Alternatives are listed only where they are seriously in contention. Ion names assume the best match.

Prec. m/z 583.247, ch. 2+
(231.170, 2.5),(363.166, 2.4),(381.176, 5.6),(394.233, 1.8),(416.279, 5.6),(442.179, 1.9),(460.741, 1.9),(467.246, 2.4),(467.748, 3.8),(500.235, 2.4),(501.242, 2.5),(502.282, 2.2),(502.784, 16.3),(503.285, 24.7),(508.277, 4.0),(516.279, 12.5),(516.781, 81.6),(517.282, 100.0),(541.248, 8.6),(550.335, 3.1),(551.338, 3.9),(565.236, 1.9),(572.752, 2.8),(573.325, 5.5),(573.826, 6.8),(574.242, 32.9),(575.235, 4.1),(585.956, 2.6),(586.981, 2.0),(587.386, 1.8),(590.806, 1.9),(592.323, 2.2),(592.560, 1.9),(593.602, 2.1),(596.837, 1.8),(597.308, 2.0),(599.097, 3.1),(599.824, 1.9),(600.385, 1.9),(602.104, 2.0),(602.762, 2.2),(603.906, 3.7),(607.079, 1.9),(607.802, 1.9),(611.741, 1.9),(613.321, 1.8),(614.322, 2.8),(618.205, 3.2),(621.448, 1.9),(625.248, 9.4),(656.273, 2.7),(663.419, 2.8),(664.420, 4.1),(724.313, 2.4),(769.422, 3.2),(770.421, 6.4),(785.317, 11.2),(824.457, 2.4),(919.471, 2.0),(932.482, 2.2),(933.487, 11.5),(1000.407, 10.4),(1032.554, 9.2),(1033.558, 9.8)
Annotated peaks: 381.176 -> y3 +NTF, 625.248 -> y5 +DE, 724.313 -> y6 +V, 442.179 -> b3 +YMF, 541.248 -> b4 +V, 656.273 -> b5 +D, 785.317 -> b6 +E, 1000.407 -> b8 +NT, 363.166 -> y3-H2O, 574.242 -> parent-H2O++
Proposed sequence: YMFVDENTF - high
Molecular formula: C54H72N10O17S; Theoretical neutral mass: 1164.4798 Da; Cleavages seen: 5 of 8
Likely co-fragmented peptide: GEEALLRYVL/2 at m/z 581.83, with 231.170 -> y2, 394.233 -> y3, 500.235 -> b5, 550.335 -> y4, 613.321 -> b6, 663.419 -> y5, 769.422 -> b7, 932.482 -> b8

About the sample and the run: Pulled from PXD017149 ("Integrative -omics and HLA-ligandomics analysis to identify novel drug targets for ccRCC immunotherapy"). Source organism: Homo sapiens. Sample conditions: material: tumor tissue; clinical group: clear cell renal cell carcinoma; extract: HLA class I peptides (W6/32 immunoprecipitation). The peptides under study were measured in the absence of a protease digestion step. Mass spectrometer: LTQ Orbitrap. Fragmentation method: CID.